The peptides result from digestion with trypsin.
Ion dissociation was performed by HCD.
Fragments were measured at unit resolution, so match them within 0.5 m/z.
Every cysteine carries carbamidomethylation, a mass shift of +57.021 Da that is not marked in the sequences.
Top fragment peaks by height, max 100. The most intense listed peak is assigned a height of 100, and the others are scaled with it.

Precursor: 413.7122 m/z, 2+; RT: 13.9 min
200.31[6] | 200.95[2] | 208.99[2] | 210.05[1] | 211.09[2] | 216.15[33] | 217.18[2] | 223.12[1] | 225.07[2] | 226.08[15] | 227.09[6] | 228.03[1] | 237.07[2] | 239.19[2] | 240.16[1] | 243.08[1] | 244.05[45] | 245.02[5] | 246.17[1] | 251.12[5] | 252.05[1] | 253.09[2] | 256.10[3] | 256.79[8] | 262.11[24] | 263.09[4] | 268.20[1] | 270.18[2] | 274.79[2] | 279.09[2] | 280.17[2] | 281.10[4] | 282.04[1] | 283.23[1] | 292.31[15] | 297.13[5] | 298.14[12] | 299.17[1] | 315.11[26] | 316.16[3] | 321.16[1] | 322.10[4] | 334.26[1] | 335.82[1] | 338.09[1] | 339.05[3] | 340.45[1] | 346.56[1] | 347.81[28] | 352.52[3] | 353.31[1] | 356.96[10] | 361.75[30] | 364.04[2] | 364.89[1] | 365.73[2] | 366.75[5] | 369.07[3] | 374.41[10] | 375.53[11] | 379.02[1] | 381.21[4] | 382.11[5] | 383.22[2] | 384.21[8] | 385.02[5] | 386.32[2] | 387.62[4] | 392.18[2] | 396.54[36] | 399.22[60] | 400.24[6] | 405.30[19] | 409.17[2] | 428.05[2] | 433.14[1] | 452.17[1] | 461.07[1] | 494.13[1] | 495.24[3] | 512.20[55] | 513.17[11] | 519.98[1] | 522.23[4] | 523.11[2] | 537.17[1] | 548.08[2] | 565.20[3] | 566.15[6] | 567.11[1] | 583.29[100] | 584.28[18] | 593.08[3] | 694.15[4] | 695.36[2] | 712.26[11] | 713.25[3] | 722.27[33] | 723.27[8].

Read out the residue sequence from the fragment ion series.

Converting the precursor at m/z 413.7122 (2+) to neutral mass gives 825.410 Da.

y ladder, read from the C-terminal end, beginning with water plus a proton (19.018):
y2 262.11: +243.09 = possibly D + K/Q, or E + N, or G + W, or R + S (order not shown)
y3 399.22: +137.11 = H
y4 512.20: +112.98 = L/I
y5 583.29: +71.09 = A
y6 712.26: +128.97 = E
Between the last y ion and the whole peptide (MH+): 114.16 = N

b series, N-terminal residue first, counted from a proton (1.007):
b2 244.05: +243.04 = possibly D + K/Q, or E + N, or G + W, or R + S (order not shown)
b3 315.11: +71.06 = A
b5 565.20: +250.09 = possibly H + L/I, or S + Y (order not shown)
Difference between MH+ less water and the last b ion: 243.21 = possibly D + K/Q, or E + N, or G + W, or R + S (order not shown)

Reading, N- to C-terminus: NEALH<243.09> (unresolved stretches are given as masses). Any L could be I.

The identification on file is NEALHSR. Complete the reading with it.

243.09 = SR (calculated 243.133)
Calculated mass 825.409 Da; observed 825.410 Da.

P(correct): 99%
Fragment annotation: 583.29 y5, 399.22 y3, 512.20 y4, 244.05 b2, 216.15 a2, 347.81 y6-H2O++, 315.11 b3, 262.11 y2, 584.28 y5 iso1, 226.08 b2-H2O, 292.31 y5++, 298.14 b3-NH3, 513.17 y4 iso1, 712.26 y6, 356.96 y6++, 382.11 y3-NH3, 297.13 b3-H2O, 495.24 y4-NH3, 565.20 b5, 713.25 y6 iso1, 383.22 y3-NH3 iso1